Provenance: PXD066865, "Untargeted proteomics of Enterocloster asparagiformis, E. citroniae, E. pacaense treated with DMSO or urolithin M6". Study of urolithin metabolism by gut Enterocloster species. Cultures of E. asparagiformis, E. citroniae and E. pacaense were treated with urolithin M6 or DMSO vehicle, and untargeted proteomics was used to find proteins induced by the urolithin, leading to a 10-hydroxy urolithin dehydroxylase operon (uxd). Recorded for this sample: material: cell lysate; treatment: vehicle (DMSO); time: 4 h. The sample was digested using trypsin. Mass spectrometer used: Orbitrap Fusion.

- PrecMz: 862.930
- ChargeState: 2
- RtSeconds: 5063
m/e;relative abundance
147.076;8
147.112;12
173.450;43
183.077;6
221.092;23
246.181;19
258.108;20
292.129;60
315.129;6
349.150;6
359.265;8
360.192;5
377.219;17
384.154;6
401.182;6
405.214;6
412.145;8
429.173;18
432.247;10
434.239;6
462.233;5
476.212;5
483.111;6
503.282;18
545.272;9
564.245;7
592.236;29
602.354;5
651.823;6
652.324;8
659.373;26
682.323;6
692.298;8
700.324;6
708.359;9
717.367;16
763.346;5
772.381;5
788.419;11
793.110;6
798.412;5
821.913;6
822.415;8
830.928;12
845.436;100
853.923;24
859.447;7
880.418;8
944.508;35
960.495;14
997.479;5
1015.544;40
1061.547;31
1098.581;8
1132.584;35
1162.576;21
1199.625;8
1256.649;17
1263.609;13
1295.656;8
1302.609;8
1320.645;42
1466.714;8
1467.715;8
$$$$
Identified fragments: y1 at 147.112, b2 at 221.092, y2 at 246.181, b3 at 292.129, y3 at 359.265, a4 at 377.219, b4 at 405.214, a5 at 434.239, b5 at 462.233, b6-H2O at 545.272, y6 at 602.354, y14-H2O^2 at 651.823, y14-H2O^2 isotope at 652.324, y7 at 659.373, b7-H2O at 692.298, y15-H2O^2 at 708.359, y15^2 at 717.367, b8-H2O at 763.346, y8 at 788.419, p-CH4SO^2 at 830.928, y9 at 845.436, p-H2O^2 at 853.923, b9 at 880.418, y10 at 944.508, y11 at 1015.544, y12-CH4SO at 1098.581, y12 at 1162.576, y13-CH4SO at 1199.625, y14-CH4SO at 1256.649, y13 at 1263.609, y14 at 1320.645
Sequence: YGALGTM[Oxidation]AVGEGGGELVK, near certain, 98%
Mods: oxidation on M7; Monoisotopic mass: 1723.8451 Da; Explained intensity: 61%; Backbone bonds with an ion: 14 of 17